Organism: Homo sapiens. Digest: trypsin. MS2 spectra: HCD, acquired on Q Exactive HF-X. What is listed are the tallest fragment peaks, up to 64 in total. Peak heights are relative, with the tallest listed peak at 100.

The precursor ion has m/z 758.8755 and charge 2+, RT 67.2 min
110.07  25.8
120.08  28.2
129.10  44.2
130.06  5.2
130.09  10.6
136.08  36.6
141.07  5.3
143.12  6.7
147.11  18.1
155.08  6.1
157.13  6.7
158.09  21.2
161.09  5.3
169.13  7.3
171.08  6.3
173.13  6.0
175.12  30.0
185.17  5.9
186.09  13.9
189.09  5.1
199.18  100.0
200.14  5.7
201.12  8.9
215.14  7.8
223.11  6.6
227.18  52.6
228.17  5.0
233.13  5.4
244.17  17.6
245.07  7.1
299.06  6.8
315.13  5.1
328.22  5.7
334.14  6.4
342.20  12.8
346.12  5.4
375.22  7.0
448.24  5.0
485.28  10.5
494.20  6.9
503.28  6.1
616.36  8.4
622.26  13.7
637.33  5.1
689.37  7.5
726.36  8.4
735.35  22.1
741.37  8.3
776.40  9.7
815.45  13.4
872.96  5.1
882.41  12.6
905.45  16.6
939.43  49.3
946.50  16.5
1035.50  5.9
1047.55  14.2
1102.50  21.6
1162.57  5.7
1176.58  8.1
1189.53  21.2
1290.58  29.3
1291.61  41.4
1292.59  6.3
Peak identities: imm(F) (120.08), imm(Y) (136.08), y(1)-NH3 (158.09), internal TS-CO (161.09), internal TS-H2O (171.08), y(1) (175.12), internal TS (189.09), a(2) (199.18), internal LT (215.14), b(2) (227.18), b(3) (328.22), y(4) (494.20), y(5) (622.26), y(6) (735.35), y(7) (882.41), y(8) (939.43), y(9) (1102.50), y(10) (1189.53), y(11) (1290.58)
Ranking:
1. LLTSYGFIQCSER (very strong, 99%)
PTMs: none | Chemical formula: C67H105N17O21S | Theoretical neutral mass: 1515.7392 Da | Bond coverage: 9 of 12 | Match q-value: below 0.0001 | Source protein: Cold shock domain-containing protein E1 (CSDE1, O75534) | Residues: 33-45 | Species: Homo sapiens | Observed mass: 1515.736 Da